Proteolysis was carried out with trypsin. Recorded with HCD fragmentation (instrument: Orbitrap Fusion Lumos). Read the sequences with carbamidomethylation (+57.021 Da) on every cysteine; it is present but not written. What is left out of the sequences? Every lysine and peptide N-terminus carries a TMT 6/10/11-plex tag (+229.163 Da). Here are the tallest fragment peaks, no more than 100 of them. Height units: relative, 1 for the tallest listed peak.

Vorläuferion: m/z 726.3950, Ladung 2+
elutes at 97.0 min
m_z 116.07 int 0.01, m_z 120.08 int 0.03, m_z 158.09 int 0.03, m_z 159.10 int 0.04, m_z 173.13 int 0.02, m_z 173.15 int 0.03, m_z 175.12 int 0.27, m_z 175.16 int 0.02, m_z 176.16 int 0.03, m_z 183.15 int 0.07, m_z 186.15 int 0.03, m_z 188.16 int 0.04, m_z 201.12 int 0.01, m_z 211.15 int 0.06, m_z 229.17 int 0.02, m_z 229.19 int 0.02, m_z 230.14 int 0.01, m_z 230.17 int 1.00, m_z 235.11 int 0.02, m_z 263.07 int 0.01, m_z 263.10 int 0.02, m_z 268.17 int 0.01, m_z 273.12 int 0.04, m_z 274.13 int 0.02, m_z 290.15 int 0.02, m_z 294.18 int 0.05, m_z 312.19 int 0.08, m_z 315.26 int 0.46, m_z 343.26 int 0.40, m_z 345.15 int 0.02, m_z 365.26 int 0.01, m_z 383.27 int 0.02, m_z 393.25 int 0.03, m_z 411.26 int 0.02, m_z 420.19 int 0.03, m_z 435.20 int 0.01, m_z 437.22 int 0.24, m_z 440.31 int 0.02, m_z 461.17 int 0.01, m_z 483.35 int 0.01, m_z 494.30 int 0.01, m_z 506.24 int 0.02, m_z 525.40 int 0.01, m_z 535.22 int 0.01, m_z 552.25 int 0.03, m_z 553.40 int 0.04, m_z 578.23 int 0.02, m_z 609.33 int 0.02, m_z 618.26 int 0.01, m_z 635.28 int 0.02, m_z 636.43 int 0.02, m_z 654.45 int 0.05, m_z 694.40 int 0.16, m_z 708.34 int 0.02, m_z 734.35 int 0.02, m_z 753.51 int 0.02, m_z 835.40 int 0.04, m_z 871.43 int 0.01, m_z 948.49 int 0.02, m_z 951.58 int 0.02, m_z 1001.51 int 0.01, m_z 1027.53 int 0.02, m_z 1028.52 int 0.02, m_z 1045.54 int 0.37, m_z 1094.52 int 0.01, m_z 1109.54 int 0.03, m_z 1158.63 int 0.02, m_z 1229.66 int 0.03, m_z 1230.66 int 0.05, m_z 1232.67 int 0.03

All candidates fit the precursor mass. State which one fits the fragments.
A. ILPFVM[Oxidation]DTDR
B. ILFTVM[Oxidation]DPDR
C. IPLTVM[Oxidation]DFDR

Option: C; peptide: IPLTVM[Oxidation]DFDR. Matched b and y ions per candidate: 5 for A, 4 for B and 10 for C.

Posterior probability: 99%
Ions assigned: 120.08 [imm. F], 158.09 [y1-17], 175.12 [y1], 230.17 [whole tag], 273.12 [y2-17], 290.15 [y2], 294.18 [internal PLT-18], 312.19 [internal PLT], 315.26 [a1], 343.26 [b1], 411.26 [internal PLTV], 420.19 [y3-17], 437.22 [y3], 440.31 [b2], 525.40 [a3], 535.22 [y4-17], 552.25 [y4], 553.40 [b3], 635.28 [y5-64], 636.43 [b4-18], 654.45 [b4], 694.40 [precursor-64^2], 734.35 [y6-64], 753.51 [b5], 835.40 [y7-64], 948.49 [y8-64], 951.58 [b7-64], 1045.54 [y9-64], 1109.54 [y9]